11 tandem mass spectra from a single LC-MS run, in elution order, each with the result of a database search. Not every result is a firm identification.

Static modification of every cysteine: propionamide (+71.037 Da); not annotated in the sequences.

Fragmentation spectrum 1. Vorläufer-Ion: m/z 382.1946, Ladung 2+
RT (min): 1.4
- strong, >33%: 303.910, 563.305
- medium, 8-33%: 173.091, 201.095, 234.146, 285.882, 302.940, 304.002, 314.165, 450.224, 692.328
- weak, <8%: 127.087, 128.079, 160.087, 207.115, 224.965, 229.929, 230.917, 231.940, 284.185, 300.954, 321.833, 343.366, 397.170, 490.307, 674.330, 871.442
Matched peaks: 563.305 -> y_5, 450.224 -> y_4, 173.091 -> a_2, 234.146 -> y_2, 314.165 -> b_3, 674.330 -> y_6-H2O
Interpretation: AELSESK
Certainty: speculative, 35%
Observed mass: 762.375 Da

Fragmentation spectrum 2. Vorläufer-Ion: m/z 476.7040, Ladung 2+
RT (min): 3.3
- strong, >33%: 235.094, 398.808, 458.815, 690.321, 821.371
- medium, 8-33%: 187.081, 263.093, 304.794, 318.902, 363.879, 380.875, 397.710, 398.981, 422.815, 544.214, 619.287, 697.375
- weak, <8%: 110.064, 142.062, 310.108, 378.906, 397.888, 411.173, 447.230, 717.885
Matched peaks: -
Interpretation: none found
Observed mass: 951.393 Da

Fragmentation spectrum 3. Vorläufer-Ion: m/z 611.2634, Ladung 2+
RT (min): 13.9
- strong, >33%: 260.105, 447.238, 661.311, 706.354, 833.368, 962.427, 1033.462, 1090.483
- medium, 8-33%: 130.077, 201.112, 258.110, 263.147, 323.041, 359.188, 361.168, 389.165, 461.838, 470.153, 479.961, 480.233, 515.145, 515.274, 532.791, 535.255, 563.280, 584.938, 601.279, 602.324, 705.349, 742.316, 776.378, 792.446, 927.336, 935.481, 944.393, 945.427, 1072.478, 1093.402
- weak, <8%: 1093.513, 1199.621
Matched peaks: -
Interpretation: unassigned
Observed mass: 1220.512 Da

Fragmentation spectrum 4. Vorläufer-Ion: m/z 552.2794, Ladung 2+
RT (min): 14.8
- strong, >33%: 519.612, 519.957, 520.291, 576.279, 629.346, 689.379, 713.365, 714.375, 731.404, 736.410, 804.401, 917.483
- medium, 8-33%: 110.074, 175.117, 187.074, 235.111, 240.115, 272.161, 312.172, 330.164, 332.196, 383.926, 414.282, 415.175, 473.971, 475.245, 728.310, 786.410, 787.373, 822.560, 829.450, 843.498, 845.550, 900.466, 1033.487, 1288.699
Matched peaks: 576.279 -> y_4, 804.401 -> y_6, 689.379 -> y_5, 917.483 -> y_7, 175.117 -> y_1, 475.245 -> y_3, 187.074 -> b_2, 110.074 -> immonium H, 272.161 -> a_3, 312.172 -> y_2, 330.164 -> int DIT, 415.175 -> b_4, 787.373 -> y_6-NH3, 900.466 -> y_7-NH3
Interpretation: DALDITYHR
Certainty: firm, 99%
Chemical formula: C48H74N14O16
Observed mass: 1102.544 Da

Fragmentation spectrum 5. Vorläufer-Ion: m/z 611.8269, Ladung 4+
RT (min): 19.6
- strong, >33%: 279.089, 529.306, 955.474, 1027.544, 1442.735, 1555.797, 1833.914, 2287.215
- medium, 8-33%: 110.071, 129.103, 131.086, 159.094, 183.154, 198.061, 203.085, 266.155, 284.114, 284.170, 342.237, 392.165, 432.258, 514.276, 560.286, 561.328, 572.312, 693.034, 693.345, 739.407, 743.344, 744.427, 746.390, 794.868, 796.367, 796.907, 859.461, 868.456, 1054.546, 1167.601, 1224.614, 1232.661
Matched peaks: 955.474 -> y_8, 284.170 -> y_2, 1054.546 -> y_9, 110.071 -> immonium H, 868.456 -> y_7, 739.407 -> y_6
Interpretation: SAPLTNGEKHEIIVSEDNLIHK
Certainty: tentative, 60%
Observed mass: 2443.278 Da

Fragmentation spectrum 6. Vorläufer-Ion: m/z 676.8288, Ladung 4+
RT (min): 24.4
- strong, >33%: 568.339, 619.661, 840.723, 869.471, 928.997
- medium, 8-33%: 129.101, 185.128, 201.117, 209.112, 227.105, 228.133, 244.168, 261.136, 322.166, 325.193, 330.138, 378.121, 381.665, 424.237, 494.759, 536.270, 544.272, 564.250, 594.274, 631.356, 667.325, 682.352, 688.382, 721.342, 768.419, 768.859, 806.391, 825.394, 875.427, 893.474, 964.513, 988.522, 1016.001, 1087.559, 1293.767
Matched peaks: -
Interpretation: none found
Observed mass: 2703.286 Da

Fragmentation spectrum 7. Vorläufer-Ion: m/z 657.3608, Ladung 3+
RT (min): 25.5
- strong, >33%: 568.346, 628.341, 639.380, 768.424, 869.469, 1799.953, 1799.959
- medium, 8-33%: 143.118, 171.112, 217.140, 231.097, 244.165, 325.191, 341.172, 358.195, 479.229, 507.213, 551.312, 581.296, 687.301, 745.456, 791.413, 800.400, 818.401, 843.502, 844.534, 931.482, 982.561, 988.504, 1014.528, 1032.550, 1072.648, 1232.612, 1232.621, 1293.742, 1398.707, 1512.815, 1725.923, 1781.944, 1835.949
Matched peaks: -
Interpretation: none found
Observed mass: 1969.061 Da

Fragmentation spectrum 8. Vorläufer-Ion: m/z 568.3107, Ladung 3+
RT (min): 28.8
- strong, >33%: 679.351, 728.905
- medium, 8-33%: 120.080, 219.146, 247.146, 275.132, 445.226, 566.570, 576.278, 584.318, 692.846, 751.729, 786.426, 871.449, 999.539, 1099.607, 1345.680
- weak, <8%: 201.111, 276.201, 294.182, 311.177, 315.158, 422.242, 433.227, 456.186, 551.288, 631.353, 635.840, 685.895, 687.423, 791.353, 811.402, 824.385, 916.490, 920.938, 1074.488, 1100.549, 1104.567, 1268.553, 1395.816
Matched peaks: 728.905 -> y_13²⁺, 679.351 -> y_12²⁺, 219.146 -> a_2, 247.146 -> b_2, 120.080 -> immonium F, 584.318 -> y_4, 999.539 -> y_8, 635.840 -> y_11²⁺
Interpretation: FVVSGLTKGETYVFR
Certainty: good, 90%
Chemical formula: C80H123N19O22
Observed mass: 1701.910 Da

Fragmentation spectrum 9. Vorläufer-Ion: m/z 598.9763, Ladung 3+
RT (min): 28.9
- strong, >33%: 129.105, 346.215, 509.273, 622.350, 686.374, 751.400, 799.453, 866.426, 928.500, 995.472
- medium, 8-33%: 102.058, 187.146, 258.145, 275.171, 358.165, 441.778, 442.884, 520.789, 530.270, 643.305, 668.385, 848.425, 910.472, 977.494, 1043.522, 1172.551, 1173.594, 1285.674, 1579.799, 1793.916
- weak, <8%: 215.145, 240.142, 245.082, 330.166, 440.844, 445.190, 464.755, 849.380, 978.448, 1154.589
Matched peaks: -
Interpretation: none found
Observed mass: 1793.907 Da

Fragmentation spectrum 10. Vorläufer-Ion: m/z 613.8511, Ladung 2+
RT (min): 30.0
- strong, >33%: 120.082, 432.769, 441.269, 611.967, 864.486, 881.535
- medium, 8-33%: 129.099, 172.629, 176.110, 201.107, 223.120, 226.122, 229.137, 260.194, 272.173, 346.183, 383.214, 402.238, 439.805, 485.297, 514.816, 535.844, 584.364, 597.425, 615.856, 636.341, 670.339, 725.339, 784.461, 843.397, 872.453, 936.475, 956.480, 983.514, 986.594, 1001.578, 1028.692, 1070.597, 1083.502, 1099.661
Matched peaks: -
Interpretation: unidentified
Observed mass: 1225.688 Da

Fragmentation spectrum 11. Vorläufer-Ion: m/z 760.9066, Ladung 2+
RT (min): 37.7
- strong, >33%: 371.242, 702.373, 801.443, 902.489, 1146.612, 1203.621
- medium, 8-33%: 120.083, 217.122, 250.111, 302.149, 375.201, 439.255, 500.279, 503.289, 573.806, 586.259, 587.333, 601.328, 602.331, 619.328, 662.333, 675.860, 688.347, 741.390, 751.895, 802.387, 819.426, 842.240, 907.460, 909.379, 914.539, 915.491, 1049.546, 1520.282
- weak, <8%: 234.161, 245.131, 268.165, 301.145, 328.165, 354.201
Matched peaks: -
Interpretation: no reliable match
Observed mass: 1519.799 Da

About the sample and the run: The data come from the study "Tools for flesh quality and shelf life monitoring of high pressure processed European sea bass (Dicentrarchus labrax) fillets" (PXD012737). The sample was taken from Dicentrarchus labrax. The study tests how high pressure processing (600 MPa, 25 °C, 5 min) affects the quality and shelf life of European sea bass fillets stored at 2 °C, compared with unprocessed control fillets. Label-free SWATH-MS proteomics was run on pooled myofibrillar and sarcoplasmic protein extracts from control and processed fillets after short-term and long-term storage. Sample details: run type: pooled QC. The proteins underwent trypsin digestion. The mass spectrometer was TripleTOF 5600.